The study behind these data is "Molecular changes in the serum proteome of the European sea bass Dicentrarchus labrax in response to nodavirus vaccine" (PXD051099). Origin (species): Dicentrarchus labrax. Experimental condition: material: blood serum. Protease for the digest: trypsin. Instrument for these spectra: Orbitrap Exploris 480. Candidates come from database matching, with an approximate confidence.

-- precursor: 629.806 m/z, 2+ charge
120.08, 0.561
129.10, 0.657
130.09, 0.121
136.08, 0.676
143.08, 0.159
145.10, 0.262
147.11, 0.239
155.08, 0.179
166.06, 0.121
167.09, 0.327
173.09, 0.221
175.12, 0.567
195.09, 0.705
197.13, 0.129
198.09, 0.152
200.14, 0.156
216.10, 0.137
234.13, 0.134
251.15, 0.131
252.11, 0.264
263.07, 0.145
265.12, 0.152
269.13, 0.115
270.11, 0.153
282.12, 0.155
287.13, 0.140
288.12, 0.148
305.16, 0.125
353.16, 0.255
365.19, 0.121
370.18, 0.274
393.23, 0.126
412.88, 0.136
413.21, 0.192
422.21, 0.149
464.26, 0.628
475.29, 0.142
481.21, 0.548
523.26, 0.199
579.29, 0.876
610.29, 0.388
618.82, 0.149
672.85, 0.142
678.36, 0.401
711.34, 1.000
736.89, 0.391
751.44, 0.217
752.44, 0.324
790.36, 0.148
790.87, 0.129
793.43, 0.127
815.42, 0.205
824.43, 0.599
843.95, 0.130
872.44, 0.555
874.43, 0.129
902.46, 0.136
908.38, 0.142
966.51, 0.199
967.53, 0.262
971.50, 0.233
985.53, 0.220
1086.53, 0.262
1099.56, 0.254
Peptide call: ATN[+0.9840]FLTSGYQR
Confidence: 0.98
Not ruled out: none in contention
Monoisotopic mass: 1257.5990 Da
Matched intensity: 31%
Cleavages seen: 7 of 10
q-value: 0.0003
Precursor neutral mass: 1257.597 Da
Assigned peaks:
* 120.08 = imm. F
* 136.08 = imm. Y
* 145.10 = a2+
* 155.08 = b2-H2O+
* 173.09 = b2+
* 175.12 = y1+
* 270.11 = b3-H2O+
* 288.12 = b3+
* 523.26 = y4+
* 610.29 = y5+
* 711.34 = y6+
* 824.43 = y7+
* 971.50 = y8+
* 1086.53 = y9+